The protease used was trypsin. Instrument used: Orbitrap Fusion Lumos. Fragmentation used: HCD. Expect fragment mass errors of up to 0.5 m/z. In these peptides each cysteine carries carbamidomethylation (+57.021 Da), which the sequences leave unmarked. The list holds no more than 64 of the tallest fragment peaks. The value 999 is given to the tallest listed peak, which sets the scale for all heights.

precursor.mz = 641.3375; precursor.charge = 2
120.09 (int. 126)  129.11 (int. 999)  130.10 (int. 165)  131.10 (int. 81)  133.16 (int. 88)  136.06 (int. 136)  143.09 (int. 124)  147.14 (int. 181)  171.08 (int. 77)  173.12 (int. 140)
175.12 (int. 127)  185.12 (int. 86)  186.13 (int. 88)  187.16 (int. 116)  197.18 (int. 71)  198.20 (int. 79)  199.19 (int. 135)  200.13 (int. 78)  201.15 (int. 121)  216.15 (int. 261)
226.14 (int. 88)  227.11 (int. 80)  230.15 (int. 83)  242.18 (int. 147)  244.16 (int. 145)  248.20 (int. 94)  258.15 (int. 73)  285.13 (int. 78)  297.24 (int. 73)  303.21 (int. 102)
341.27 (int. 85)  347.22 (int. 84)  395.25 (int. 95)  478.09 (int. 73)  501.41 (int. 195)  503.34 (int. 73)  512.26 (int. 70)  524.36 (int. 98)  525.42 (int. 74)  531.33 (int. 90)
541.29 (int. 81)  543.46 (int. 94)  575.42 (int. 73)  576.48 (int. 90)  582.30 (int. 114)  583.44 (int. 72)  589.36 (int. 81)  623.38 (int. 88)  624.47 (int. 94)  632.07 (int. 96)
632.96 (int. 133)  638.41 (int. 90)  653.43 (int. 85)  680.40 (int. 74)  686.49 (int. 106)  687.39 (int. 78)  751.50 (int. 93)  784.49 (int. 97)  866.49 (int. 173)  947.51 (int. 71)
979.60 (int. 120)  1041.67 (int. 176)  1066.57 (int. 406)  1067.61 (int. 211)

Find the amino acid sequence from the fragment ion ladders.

The 2+ precursor ion, m/z 641.3375, has neutral mass 1280.660 Da.

y ladder as read from the C-terminus, with water plus a proton (19.018) as the base:
y1 147.14: +128.12 = K/Q
y2 248.20: +101.06 = T
y3 395.25: +147.05 = F
y4 524.36: +129.11 = E
y5 638.41: +114.05 = N
y6 751.50: +113.09 = L/I
y7 866.49: +114.99 = D
y8 979.60: +113.11 = L/I
y9 1066.57: +86.97 = S
Gap between the last y ion and the whole peptide (MH+): 215.10 = tentatively K/Q + S, or N + T, order unknown

In the b series, reading runs from the N-terminus and begins at a proton (1.007):
b2 216.15: +215.14 = tentatively K/Q + S, or N + T, order unknown
b3 303.21: +87.06 = S
b5 531.33: +228.12 = tentatively D + L/I, or E + V, or M + P, or N + N, order unknown

Reading, N- to C-terminus: [gap 215.14]SLDLNEFT(K/Q) (unresolved stretches are given as masses). I and L are not distinguished.

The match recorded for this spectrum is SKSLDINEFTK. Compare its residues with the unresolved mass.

The gap of 215.14 is SK, calculated 215.127.
Its calculated mass is 1280.661 Da, and the precursor gives 1280.660.

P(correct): 99%
Fragment assignments: 120.09 -> immonium F, 129.11 -> y_1-H2O, 147.14 -> y_1, 198.20 -> b_2-H2O, 199.19 -> b_2-NH3, 216.15 -> b_2, 230.15 -> y_2-H2O, 248.20 -> y_2, 285.13 -> b_3-H2O, 303.21 -> b_3, 395.25 -> y_3, 503.34 -> a_5, 524.36 -> y_4, 531.33 -> b_5, 638.41 -> y_5, 751.50 -> y_6, 866.49 -> y_7, 979.60 -> y_8, 1066.57 -> y_9, 1067.61 -> y_9 13C